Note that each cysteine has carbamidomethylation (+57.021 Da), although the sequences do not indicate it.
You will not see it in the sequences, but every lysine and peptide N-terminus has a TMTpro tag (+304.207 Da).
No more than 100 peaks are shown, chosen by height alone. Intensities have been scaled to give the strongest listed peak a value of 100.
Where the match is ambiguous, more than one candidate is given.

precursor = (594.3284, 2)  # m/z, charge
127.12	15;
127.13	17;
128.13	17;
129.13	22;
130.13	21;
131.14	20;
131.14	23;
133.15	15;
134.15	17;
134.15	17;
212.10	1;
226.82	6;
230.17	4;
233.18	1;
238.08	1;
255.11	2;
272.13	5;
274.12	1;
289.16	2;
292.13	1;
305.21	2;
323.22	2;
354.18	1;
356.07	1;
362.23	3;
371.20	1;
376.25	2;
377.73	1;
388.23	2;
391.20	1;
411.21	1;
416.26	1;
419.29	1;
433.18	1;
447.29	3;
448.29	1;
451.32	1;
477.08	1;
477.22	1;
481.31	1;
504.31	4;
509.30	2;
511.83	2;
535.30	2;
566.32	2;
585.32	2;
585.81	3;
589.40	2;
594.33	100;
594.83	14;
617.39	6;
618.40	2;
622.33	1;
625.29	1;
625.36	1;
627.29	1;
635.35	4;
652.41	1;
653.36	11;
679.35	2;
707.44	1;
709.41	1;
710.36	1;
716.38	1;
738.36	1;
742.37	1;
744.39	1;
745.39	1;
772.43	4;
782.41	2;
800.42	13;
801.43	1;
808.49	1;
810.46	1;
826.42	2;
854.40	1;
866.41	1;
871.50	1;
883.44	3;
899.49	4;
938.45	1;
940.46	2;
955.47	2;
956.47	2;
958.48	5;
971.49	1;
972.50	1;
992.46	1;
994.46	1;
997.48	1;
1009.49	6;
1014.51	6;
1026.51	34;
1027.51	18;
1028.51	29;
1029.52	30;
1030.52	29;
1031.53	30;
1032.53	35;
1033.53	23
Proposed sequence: GFGSFVNR
Estimated confidence: 99%
Modified residues: only the fixed ones | Mass error: +0.3 ppm | Backbone bonds with an ion: 6 of 7 | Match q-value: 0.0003 | Protein match: DNA-binding protein HU (Bd0711, Q6MPX7) | Position in protein: 46-53 | Precursor neutral mass: 1186.642 Da | Order taken from the database: N7-R8
Fragment assignments:
- y2, 289.16
- y3, 388.23
- y4, 535.30
- y5, 622.33
- y6, 679.35
- y7, 826.42
- b1, 362.23
- b2, 509.30
- b3, 566.32
- b4, 653.36
- b5, 800.42
- b6, 899.49
- y2-NH3, 272.13
- y3-NH3, 371.20
- b4-H2O, 635.35
- b5-H2O, 782.41
- a2, 481.31
- a4, 625.36
- a5, 772.43
- a6, 871.50
- precursor-H2O++, 585.32
- precursor-NH3++, 585.81
- precursor++, 594.33
- internal-FGS-H2O, 274.12
- internal-FGS, 292.13
- internal-GSFV, 391.20
- whole tag, 305.21
- reporter, 127.12
- reporter, 127.13
- reporter, 128.13
- reporter, 129.13
- reporter, 130.13
- reporter, 131.14
- reporter, 131.14
- reporter, 133.15
- reporter, 134.15
- reporter, 134.15
- precursor++ iso1, 594.83
- b5 iso1, 801.43

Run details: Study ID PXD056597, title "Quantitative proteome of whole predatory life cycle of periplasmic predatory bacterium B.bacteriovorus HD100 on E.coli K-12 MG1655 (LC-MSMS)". Sample species: Bdellovibrio bacteriovorus HD100. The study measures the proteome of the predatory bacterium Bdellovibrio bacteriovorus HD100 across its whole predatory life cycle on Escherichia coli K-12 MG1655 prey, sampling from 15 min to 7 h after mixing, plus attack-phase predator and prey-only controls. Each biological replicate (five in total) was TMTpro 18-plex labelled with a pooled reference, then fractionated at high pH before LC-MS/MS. Proteins were digested with trypsin. Measurements were performed with Orbitrap Fusion Lumos as the instrument.